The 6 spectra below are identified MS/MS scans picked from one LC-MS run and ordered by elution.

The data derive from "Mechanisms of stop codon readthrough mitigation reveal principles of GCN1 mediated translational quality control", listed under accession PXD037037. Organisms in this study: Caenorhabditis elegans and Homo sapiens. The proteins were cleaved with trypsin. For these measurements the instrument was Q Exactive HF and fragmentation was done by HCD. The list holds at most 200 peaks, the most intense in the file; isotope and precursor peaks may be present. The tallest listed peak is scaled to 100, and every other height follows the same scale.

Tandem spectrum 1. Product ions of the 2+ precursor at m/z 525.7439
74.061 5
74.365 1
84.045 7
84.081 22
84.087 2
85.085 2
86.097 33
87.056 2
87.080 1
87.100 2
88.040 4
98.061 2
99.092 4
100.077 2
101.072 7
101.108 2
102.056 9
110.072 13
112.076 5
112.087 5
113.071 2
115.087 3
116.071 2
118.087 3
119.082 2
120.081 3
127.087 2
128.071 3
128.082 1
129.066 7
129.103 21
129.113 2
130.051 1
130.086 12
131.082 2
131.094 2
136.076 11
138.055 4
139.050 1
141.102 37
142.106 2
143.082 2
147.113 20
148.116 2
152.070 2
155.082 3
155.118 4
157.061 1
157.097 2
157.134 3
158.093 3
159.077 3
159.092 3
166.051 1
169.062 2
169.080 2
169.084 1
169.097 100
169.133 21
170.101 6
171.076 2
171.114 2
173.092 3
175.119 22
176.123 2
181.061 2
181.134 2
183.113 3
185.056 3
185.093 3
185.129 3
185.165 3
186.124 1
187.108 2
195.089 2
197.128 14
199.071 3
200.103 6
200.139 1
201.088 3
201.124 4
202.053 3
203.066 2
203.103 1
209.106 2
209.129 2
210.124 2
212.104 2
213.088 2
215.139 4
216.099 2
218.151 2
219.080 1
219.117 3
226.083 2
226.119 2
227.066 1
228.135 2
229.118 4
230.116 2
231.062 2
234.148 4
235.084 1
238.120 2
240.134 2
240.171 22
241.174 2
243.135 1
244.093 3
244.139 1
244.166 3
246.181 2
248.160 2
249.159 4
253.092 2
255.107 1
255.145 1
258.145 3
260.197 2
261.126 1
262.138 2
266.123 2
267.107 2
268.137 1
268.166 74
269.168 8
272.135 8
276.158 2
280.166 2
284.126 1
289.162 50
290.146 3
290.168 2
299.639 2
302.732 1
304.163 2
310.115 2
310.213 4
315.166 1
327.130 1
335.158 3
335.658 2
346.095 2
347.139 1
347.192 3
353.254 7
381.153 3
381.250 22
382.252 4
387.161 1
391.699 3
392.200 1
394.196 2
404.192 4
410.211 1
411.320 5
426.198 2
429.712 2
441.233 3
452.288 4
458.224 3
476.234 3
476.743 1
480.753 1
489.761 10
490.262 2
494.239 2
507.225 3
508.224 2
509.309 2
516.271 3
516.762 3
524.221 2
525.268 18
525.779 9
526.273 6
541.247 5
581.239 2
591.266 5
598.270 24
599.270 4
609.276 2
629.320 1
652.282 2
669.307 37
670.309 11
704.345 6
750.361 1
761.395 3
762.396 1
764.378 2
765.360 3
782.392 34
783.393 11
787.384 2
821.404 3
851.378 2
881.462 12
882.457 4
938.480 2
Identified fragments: 86.097 immonium L/I; 84.081 immonium K-NH3; 129.103 y1-H2O; 147.113 y1; 130.086 y1-NH3; 102.056 immonium E; 84.045 immonium E-H2O; 129.066 b2; 101.072 a2; 200.103 b3; 704.345 y6; 591.266 y5; 88.040 immonium D; 458.224 y4-H2O; 258.145 y2-H2O; 476.234 y4; 347.192 y3; 394.196 y7-CH4SO++; 426.198 y7++; 851.378 y7; 787.384 y7-CH4SO; 276.158 y2; 87.100 immonium L/I iso1; 85.085 immonium K-NH3 iso1; 148.116 y1 iso1; 101.108 immonium K; 347.139 b4
Candidates, best first:
1. AGAM(ox)LDEAEK: 90%
Calculated monoisotopic mass: 1049.4699 Da
Share of listed intensity explained: 17%
Backbone bonds with an ion: 8 of 9
Taxon: Caenorhabditis elegans

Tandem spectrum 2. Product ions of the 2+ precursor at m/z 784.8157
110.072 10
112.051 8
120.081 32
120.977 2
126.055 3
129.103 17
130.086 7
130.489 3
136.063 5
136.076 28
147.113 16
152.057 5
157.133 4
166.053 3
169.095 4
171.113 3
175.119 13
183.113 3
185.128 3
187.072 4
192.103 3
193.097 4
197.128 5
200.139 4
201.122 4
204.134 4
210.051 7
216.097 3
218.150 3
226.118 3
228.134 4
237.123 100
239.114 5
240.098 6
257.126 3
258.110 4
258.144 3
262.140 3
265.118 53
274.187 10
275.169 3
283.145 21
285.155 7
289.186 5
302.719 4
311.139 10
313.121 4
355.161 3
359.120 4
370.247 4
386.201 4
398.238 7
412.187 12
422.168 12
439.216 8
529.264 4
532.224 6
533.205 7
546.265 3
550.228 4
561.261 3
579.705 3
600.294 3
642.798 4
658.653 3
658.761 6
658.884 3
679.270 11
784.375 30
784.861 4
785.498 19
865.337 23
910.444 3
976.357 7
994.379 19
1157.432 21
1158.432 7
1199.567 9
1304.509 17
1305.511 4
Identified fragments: 237.123 a2; 265.118 b2; 120.081 immonium F; 136.076 immonium Y; 865.337 y7; 1157.432 y9; 283.145 internal-YF-CO; 994.379 y8; 1304.509 y10; 129.103 y1-H2O; 147.113 y1; 422.168 y3; 412.187 b3; 679.270 y5; 311.139 internal-YF; 130.086 y1-NH3; 1158.432 y9 iso1; 533.205 y4-NH3; 240.098 internal-EQ-H2O; 532.224 y4-H2O; 1305.511 y10 iso1; 550.228 y4; 258.110 internal-EQ; 187.072 internal-EG; 262.140 y2
Candidates, best first:
1. TYFYEGEEQC(cam)DK: 99%
Calculated monoisotopic mass: 1567.6137 Da
Share of listed intensity explained: 60%
Backbone bonds with an ion: 9 of 11
Taxon: Caenorhabditis elegans

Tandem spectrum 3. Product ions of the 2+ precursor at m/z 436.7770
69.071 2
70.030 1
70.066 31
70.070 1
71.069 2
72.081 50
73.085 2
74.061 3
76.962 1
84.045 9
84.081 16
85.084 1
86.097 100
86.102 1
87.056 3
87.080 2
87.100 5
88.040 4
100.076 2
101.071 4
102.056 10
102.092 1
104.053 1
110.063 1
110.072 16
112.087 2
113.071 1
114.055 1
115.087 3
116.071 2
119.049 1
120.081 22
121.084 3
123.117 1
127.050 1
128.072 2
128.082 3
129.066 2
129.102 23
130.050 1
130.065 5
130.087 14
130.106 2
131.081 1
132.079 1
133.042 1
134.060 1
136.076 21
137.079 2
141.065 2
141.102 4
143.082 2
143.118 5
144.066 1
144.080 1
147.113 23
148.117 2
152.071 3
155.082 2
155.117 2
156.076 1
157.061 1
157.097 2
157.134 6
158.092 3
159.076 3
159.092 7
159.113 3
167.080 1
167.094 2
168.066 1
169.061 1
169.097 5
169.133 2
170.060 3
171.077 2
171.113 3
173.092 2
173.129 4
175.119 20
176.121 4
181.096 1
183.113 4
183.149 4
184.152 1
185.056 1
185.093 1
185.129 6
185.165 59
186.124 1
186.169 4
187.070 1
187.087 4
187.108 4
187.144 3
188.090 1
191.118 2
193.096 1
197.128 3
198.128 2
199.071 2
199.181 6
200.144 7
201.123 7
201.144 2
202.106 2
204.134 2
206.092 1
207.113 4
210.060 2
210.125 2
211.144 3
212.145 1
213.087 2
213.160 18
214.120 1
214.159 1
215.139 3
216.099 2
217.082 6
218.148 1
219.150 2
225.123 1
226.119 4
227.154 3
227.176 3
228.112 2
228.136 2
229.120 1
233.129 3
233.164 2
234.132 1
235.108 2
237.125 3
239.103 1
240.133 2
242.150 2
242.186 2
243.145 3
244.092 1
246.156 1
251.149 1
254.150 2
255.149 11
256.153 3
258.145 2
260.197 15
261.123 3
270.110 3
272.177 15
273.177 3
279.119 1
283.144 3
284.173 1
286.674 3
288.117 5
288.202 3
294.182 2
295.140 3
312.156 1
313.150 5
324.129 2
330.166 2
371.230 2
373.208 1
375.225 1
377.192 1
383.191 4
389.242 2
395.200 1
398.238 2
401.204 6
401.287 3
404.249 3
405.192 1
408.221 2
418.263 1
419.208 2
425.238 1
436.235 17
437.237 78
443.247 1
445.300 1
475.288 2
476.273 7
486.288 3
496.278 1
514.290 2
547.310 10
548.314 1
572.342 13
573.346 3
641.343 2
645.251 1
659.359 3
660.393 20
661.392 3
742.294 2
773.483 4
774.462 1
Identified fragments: 86.097 immonium L/I; 185.165 a2; 72.081 immonium V; 147.113 y1; 129.102 y1-H2O; 660.393 y6; 213.160 b2; 84.081 immonium K-NH3; 260.197 y2; 130.087 y1-NH3; 102.056 immonium E; 547.310 y5; 84.045 immonium E-H2O; 476.273 y4; 199.181 internal-LL-CO; 157.134 internal-LA-CO; 185.129 internal-LA; 401.204 internal-LASE; 217.082 internal-SE; 288.117 internal-ASE; 773.483 y7; 186.169 a2 iso1; 270.110 internal-ASE-H2O; 159.076 internal-AS; 227.176 internal-LL; 661.392 y6 iso1; 330.166 internal-SEL; 371.230 y3-H2O; 141.065 internal-AS-H2O; 199.071 internal-SE-H2O; 242.186 y2-H2O; 148.117 y1 iso1; 389.242 y3; 73.085 immonium V iso1; 548.314 y5 iso1; 131.081 internal-AS-CO; 312.156 internal-SEL-H2O; 85.084 immonium K-NH3 iso1
Candidates, best first:
1. VLLASELK: 99%
Calculated monoisotopic mass: 871.5379 Da
Share of listed intensity explained: 44%
Backbone bonds with an ion: 7 of 7
Taxon: Caenorhabditis elegans

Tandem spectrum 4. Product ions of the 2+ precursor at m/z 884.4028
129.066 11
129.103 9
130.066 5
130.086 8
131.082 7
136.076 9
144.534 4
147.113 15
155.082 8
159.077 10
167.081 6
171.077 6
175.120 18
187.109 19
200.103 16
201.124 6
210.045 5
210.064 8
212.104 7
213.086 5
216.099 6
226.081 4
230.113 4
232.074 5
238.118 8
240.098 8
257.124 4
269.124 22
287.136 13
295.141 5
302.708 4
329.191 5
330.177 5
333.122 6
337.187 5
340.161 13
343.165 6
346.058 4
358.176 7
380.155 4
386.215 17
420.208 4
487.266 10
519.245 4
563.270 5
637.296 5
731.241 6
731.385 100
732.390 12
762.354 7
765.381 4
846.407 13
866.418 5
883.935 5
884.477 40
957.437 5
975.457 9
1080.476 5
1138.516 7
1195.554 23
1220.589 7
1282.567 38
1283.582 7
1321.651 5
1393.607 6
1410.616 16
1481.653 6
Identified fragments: 731.385 y7; 1282.567 y12; 1195.554 y11; 269.124 b4-H2O; 175.120 y1; 386.215 y4; 200.103 b3; 1410.616 y13; 846.407 y8; 287.136 b4; 340.161 b5-H2O; 732.390 y7 iso1; 129.066 b2; 159.077 internal-AS; 487.266 y5; 136.076 immonium Y; 975.457 y9; 155.082 internal-GP; 131.082 internal-AS-CO; 1138.516 y10; 212.104 internal-GPG; 358.176 b5; 1481.653 y14; 1393.607 y13-NH3; 216.099 internal-QS; 213.086 internal-DP; 329.191 y3; 330.177 a5; 957.437 y9-H2O; 230.113 internal-AAS
Candidates, best first:
1. GAASAQSGYEDPFTGPGR: 99%
Calculated monoisotopic mass: 1766.7860 Da
Share of listed intensity explained: 62%
Backbone bonds with an ion: 14 of 17
Taxon: Caenorhabditis elegans

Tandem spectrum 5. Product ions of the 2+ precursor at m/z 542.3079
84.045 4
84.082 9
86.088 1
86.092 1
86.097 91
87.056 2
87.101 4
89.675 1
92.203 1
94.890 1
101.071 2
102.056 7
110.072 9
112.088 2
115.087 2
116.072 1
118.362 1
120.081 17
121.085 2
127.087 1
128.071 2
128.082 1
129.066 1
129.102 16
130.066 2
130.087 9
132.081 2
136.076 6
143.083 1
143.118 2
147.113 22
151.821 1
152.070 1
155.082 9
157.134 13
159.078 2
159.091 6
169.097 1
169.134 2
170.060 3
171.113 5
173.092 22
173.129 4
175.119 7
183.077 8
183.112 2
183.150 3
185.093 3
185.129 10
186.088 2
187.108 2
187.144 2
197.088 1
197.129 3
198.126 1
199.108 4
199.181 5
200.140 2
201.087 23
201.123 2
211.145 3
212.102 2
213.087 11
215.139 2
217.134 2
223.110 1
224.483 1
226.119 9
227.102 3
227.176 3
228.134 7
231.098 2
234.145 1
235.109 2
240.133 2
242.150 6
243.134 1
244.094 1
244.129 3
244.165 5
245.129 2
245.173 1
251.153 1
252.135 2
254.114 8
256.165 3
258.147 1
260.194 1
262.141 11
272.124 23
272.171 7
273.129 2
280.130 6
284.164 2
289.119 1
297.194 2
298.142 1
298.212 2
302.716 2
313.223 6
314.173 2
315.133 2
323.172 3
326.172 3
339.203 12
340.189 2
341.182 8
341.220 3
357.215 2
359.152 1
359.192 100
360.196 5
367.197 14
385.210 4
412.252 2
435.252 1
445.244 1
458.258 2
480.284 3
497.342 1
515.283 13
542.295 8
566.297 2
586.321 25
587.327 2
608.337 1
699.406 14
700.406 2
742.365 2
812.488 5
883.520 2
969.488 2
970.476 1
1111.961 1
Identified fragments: 359.192 y3; 86.097 immonium L/I; 586.321 y6; 201.087 b2; 272.124 b3; 147.113 y1; 173.092 a2; 129.102 y1-H2O; 367.197 b4-H2O; 699.406 y7; 515.283 y5; 157.134 internal-AL-CO; 262.141 y2; 213.087 internal-PD; 185.129 internal-AL; 84.082 immonium K-NH3; 130.087 y1-NH3; 341.182 y3-H2O; 183.077 b2-H2O; 254.114 b3-H2O; 228.134 internal-AGV; 102.056 a1; 242.150 internal-LAG; 360.196 y3 iso1; 199.181 internal-LL-CO; 812.488 y8; 385.210 b4; 84.045 immonium E-H2O; 87.101 immonium L/I iso1; 244.129 a3; 341.220 internal-LAGV; 480.284 b5-H2O; 185.093 internal-PD-CO; 197.129 internal-VP; 227.176 internal-LL; 256.165 internal-AAL; 101.071 internal-AG-CO; 587.327 y6 iso1; 458.258 y4; 883.520 y9; 169.134 internal-VP-CO; 115.087 internal-AA-CO; 273.129 b3 iso1; 357.215 a4; 298.212 internal-ALL; 700.406 y7 iso1; 143.083 internal-AA; 129.066 internal-AG; 608.337 b7-H2O; 258.147 y5++
Candidates, best first:
1. EAALLAGVPDK: 99%
Calculated monoisotopic mass: 1082.5972 Da
Share of listed intensity explained: 70%
Backbone bonds with an ion: 9 of 10
Taxon: Caenorhabditis elegans

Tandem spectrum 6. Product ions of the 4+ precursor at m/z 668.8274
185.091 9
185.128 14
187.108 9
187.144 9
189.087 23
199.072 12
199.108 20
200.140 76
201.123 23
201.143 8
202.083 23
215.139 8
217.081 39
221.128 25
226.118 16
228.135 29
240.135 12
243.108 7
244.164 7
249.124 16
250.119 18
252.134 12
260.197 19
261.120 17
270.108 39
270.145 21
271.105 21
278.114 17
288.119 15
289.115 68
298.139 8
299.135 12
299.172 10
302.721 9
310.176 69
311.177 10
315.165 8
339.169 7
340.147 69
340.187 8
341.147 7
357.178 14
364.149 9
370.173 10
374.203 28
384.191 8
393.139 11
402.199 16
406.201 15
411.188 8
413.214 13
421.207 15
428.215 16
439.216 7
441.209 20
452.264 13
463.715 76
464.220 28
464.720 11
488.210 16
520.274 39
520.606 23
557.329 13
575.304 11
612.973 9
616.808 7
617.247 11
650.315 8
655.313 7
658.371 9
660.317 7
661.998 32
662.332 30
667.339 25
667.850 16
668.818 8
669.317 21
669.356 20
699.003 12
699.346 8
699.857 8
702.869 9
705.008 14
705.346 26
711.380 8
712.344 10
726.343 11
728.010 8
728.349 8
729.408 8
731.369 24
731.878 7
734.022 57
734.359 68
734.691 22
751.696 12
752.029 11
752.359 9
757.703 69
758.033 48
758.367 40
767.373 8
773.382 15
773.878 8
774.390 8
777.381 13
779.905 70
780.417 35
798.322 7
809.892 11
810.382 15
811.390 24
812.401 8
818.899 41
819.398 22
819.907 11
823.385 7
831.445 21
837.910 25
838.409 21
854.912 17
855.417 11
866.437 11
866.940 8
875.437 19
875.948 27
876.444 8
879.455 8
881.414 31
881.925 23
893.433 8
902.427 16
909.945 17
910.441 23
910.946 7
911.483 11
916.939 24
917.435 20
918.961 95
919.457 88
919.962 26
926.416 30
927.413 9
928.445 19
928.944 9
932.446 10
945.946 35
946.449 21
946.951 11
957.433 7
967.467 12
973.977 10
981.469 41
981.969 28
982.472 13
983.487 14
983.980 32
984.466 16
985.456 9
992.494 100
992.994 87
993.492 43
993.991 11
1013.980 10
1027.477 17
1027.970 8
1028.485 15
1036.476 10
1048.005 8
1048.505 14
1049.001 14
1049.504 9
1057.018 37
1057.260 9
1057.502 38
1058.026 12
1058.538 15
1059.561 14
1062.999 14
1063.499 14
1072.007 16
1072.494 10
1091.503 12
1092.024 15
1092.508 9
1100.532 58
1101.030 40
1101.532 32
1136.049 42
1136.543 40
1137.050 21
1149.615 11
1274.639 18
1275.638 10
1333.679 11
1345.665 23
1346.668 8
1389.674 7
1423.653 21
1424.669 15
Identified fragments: 992.494 y17++; 918.961 y16++; 919.457 y16++ iso1; 992.994 y17++ iso1; 463.715 y7++; 200.140 internal-NI-CO; 757.703 y20+++; 310.176 y2; 734.359 y19+++ iso1; 289.115 b3; 1100.532 y19++; 734.022 y19+++; 758.033 y20+++ iso1; 993.492 y17++ iso2; 1136.049 y20++; 818.899 y14++; 758.367 y20+++ iso2; 1101.030 y19++ iso1; 1136.543 y20++ iso1; 270.108 internal-ASE-H2O; 217.081 internal-SE; 1057.018 y18++; 1101.532 y19++ iso2; 661.998 y17+++; 983.980 y17-NH3++; 662.332 y17+++ iso1; 926.416 y7; 228.135 internal-NI; 374.203 a4; 464.220 y7++ iso1; 705.346 y18+++ iso1; 919.962 y16++ iso2; 811.390 y6; 201.123 internal-SI; 189.087 internal-SE-CO; 202.083 internal-SN; 910.441 y16-NH3++; 819.398 y14++ iso1; 734.691 y19+++ iso2; 271.105 b3-H2O; 1137.050 y20++ iso2; 270.145 internal-PAT; 875.437 y15++; 909.945 y16-H2O++; 261.120 a3; 402.199 b4; 488.210 internal-DDRT; 406.201 y6++; 810.382 y14-NH3++; 288.119 internal-ASE; 421.207 y3-H2O; 1092.024 y19-NH3++; 1048.505 y18-NH3++; 1049.001 y18-NH3++ iso1; 983.487 y17-H2O++; 705.008 y18+++; 185.128 internal-IA; 199.072 internal-SE-H2O; 252.134 internal-PAT-H2O; 866.437 y15-H2O++; 993.991 y17++ iso3; 464.720 y7++ iso2; 809.892 y14-H2O++; 819.907 y14++ iso2; 311.177 y2 iso1; 299.172 internal-NIA; 712.344 y12++; 187.144 internal-TI-CO; 612.973 y16+++; 364.149 internal-SEF; 927.413 y7 iso1; 1049.504 y18-NH3++ iso2; 866.940 y15-H2O++ iso1; 1048.005 y18-H2O++; 315.165 internal-SNI; 384.191 b4-H2O; 215.139 internal-TI; 201.143 internal-NI-CO iso1; 439.216 y3; 910.946 y16-NH3++ iso1
Candidates, best first:
1. SSNIASEFSIGRPATIDDRTDEYK: 99%
Calculated monoisotopic mass: 2671.2726 Da
Share of listed intensity explained: 56%
Backbone bonds with an ion: 13 of 23
Taxon: Caenorhabditis elegans